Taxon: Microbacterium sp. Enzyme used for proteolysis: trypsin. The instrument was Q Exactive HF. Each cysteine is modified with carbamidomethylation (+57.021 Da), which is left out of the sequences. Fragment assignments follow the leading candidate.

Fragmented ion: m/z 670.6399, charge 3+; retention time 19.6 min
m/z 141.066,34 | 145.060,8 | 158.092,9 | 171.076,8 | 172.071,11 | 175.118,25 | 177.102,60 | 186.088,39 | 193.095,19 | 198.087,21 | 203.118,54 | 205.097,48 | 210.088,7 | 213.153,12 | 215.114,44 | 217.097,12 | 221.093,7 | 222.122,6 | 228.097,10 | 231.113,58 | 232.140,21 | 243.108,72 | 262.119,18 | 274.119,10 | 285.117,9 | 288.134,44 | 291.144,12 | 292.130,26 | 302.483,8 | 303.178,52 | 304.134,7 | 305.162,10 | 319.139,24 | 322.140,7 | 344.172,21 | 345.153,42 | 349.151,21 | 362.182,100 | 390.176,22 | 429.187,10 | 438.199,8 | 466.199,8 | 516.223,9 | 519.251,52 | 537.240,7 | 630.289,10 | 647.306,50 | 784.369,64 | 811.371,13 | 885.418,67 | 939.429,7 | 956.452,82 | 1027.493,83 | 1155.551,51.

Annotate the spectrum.
175.12 (y(1) +R) | 232.14 (y(2) +G) | 303.18 (y(3) +A) | 519.25 (y(5) +SE) | 647.31 (y(6) +Q) | 784.37 (y(7) +H) | 885.42 (y(8) +T) | 956.45 (y(9) +A) | 1027.49 (y(10) +A) | 1155.55 (y(11) +Q) | 186.09 (b(3) +GAG) | 243.11 (b(4) +G) | 390.18 (b(5) +F) | 215.11 (y(2)-NH3) | 630.29 (y(6)-NH3) | 939.43 (y(9)-NH3) | 429.19 (b(6)-H2O) | 516.22 (b(7)-H2O) | 158.09 (a(3)) | 362.18 (a(5)) | 145.06 (GS internal) | 177.10 (GF-CO internal) | 193.10 (GY-CO internal) | 205.10 (GF internal) | 221.09 (GY internal) | 262.12 (GGF internal) | 292.13 (YQ internal) | 319.14 (GGFG internal) | 322.14 (TGY internal) | 349.15 (GYQ internal)

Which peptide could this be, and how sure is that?
GAGGFGSTGYQAATHQSEAGR (confidence 99%)